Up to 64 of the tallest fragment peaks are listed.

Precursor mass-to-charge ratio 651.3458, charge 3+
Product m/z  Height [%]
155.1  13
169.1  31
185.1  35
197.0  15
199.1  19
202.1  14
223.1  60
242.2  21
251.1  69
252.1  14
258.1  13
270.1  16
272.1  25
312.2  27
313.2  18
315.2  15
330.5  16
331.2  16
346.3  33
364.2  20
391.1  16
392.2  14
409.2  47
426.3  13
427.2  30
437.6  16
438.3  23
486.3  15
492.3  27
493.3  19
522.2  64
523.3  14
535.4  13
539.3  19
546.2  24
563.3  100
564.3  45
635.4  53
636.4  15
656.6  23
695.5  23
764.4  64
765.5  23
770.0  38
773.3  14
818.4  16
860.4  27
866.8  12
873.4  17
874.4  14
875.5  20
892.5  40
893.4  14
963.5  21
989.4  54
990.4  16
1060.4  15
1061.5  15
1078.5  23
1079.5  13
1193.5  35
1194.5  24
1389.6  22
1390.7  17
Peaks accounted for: {"y1": 185.1, "a2": 223.1, "b2": 251.1, "y2": 272.1, "b6++": 331.2, "b3-H2O": 346.3, "b3": 364.2, "y3-H2O": 391.1, "y3": 409.2, "b8++": 437.6, "b9-H2O++": 486.3, "b4": 492.3, "y4": 522.2, "y4 isotope": 523.3, "a5": 535.4, "b5-NH3": 546.2, "b5": 563.3, "b5 isotope": 564.3, "y5": 635.4, "y5 isotope": 636.4, "y12++": 695.5, "y6": 764.4, "y6 isotope": 765.5, "b16-H2O++ or y7-NH3": 875.5, "y7": 892.5, "y7 isotope": 893.4, "y8": 963.5, "b9": 989.4, "b9 isotope": 990.4, "b10": 1060.4, "y9-NH3": 1061.5, "y9": 1078.5, "y9 isotope": 1079.5, "y10": 1193.5, "y10 isotope": 1194.5, "y12": 1389.6, "y12 isotope": 1390.7}
Candidate peptides: {"HLLQAPVDDAQEILHSR[Label:13C(6)15N(4)]": "confident"}
Mods: a heavy SILAC label on R17; Theoretical neutral mass: 1951.0151 Da; Explained intensity: 69%; Backbone bonds with an ion: 15 of 16; Protein: Protein transport protein Sec23A (SEC23A, Q15436); Precursor neutral mass: 1951.016 Da; Order taken from the database: H1-L2

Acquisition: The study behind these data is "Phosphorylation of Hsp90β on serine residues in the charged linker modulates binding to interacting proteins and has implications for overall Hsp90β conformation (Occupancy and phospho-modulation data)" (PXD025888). The sample was obtained from Homo sapiens. Acquisition was done on Orbitrap Fusion. MS2 resolution: low (0.5 m/z tolerance).